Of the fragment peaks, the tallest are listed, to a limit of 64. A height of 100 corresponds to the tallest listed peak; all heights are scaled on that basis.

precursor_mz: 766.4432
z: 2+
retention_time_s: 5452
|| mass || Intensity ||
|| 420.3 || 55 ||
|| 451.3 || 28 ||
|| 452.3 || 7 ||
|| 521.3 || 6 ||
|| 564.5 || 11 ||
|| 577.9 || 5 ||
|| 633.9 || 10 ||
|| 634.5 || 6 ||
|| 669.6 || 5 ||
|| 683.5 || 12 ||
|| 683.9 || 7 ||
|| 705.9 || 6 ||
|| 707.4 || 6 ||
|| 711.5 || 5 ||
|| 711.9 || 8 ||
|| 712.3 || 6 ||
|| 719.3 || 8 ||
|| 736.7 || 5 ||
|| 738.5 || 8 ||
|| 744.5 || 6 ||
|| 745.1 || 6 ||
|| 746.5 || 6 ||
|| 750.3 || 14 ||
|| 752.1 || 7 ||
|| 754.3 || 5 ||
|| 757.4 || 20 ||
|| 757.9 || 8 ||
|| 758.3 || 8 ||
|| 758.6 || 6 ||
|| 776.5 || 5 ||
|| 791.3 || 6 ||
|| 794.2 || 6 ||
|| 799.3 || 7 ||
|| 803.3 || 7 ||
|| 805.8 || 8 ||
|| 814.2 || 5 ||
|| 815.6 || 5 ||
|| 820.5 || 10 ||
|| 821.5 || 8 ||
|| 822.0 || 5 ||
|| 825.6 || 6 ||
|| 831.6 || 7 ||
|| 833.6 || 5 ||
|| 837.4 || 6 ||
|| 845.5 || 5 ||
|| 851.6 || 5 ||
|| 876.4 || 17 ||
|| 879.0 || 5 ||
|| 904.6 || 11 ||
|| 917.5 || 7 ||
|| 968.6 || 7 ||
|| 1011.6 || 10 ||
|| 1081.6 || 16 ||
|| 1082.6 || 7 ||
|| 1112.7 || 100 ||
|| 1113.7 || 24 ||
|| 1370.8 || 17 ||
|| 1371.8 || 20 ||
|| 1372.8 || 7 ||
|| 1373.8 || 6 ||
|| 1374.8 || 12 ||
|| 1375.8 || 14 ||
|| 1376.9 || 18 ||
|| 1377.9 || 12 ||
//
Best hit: (tmtpro)-DTHYFIK(tmtpro)
Confidence: likely
Runners-up: (tmtpro)-DFQC(cam)LIK(tmtpro) (long shot)
More than one peptide fits the precursor and some of the fragments.
Matched peaks under the best match:
- 420.3: b1
- 451.3: y1
- 452.3: y1 M+1
- 521.3: b2
- 564.5: y2
- 711.5: y3
- 757.4: precursor-H2O^2+
- 821.5: b4
- 968.6: b5
- 1011.6: y5
- 1081.6: b6
- 1082.6: b6 M+1
- 1112.7: y6
- 1113.7: y6 M+1

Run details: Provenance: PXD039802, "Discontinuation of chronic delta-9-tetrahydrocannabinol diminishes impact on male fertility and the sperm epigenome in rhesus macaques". The sample was sourced from Macaca mulatta. Experimental condition: run type: fraction series; material: seminal fluid; mixed conditions: pre-THC, moderate THC, heavy THC and post-discontinuation samples plus pooled reference. Proteins were digested with trypsin. The mass spectrometer used for acquisition was Orbitrap Fusion. MS2 resolution: low (0.5 m/z tolerance).